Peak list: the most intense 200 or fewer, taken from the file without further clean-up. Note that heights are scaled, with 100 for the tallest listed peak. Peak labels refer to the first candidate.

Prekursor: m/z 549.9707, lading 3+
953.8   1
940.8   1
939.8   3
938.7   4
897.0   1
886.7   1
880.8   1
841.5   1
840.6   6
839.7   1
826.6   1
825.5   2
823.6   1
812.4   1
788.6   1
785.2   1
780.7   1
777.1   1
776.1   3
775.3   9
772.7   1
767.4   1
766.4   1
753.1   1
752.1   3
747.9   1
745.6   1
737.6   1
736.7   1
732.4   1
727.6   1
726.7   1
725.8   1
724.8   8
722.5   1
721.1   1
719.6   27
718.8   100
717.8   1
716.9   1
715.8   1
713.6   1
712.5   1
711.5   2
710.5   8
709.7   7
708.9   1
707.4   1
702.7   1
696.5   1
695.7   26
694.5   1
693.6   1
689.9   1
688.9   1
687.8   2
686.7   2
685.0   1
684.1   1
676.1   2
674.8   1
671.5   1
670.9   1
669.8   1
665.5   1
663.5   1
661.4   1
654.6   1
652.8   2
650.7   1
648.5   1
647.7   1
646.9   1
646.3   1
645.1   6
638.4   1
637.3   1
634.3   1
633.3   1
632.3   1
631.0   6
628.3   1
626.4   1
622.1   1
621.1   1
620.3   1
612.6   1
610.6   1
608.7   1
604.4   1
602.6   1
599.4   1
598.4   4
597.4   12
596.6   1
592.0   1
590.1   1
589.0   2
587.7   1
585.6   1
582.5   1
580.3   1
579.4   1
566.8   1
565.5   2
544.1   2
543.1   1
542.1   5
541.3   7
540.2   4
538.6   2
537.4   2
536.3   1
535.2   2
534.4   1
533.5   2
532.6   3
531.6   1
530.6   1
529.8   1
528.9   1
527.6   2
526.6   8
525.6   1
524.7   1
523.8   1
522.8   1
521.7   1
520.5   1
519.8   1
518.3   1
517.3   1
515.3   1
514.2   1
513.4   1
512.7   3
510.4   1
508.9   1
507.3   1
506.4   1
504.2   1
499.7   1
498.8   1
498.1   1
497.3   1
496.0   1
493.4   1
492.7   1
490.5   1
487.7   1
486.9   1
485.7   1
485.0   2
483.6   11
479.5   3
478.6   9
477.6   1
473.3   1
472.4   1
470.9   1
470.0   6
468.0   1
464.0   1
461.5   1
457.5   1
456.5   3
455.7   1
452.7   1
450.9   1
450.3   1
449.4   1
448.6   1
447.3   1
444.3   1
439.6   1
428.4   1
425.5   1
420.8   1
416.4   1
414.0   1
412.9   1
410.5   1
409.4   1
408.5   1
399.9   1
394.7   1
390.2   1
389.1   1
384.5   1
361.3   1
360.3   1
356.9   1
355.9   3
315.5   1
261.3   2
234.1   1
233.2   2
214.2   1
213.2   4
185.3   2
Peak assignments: {"213.2": "b2", "355.9": "y6 2+", "526.6": "b10 2+", "540.2": "y4", "597.4": "y5", "598.4": "y5 isotope", "645.1": "y12 2+", "710.5": "y6", "711.5": "y6 isotope", "718.8": "y13 2+", "775.3": "y14 2+", "938.7": "b9", "939.8": "b9 isotope"}
Proposed sequence: VLFIHTGGLLGMFDK
Est. probability: 99%
Calculated mass: 1646.8854 Da | Mass error: +2.9 ppm | Matched intensity: 39% | Neutral mass: 1646.890 Da | Residues the ladder does not order: I4-L9, M12-K15

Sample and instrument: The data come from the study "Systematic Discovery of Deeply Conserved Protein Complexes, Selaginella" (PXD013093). Organism(s): Selaginella moellendorffii. Sample conditions: run type: fraction series; material: green tissue; extract: native protein extract, size exclusion chromatography; fraction: SEC fraction 26. The digestion used trypsin. These spectra were measured on Orbitrap Fusion Lumos. Low-resolution MS/MS; allow 0.5 m/z on fragment masses.